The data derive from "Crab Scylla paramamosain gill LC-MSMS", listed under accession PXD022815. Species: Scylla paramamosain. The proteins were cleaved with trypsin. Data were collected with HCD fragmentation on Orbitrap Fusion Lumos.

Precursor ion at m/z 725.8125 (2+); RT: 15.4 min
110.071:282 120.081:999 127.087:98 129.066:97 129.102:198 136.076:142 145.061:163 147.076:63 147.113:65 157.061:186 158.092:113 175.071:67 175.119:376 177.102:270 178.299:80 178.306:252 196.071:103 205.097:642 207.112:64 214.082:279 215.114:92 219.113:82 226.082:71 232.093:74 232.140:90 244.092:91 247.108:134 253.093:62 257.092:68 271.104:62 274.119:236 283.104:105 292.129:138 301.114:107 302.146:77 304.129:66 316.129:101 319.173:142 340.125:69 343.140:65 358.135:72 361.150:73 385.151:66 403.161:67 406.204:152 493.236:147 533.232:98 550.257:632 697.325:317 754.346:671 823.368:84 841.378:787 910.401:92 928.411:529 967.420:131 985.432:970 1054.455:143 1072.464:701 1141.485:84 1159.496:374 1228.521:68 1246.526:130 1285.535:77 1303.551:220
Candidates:
#1 FGSSSGSSGFGSSSGR (confidence 99%)
Monoisotopic mass: 1449.6120 Da; Bonds covered: 15 of 15; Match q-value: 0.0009; Protein match: Uncharacterized protein (O3P69_016074, A0AAW0TCB4); Species: Scylla paramamosain; Observed mass: 1449.610 Da
Labelled peaks: 120.081 immonium F | 985.432 y11 | 841.378 y9 | 1072.464 y12 | 754.346 y8 | 205.097 b2 | 550.257 y6 | 928.411 y10 | 175.119 y1 | 1159.496 y13 | 697.325 y7 | 214.082 int. GSS-H2O | 177.102 a2 | 274.119 b3-H2O | 1303.551 y15 | 157.061 int. SS-H2O | 145.061 int. GS | 406.204 y4 | 493.236 y5 | 1054.455 y12-H2O | 319.173 y3 | 292.129 b3 | 967.420 y11-H2O | 1246.526 y14 | 158.092 y1-NH3 | 533.232 y6-NH3 | 910.401 y10-H2O | 215.114 y2-NH3 | 232.140 y2 | 823.368 y9-H2O | 1141.485 y13-H2O | 1285.535 y15-H2O | 302.146 y3-NH3 | 232.093 int. GSS | 361.150 b4-H2O | 1228.521 y14-H2O | 175.071 int. SS | 147.076 int. SS-CO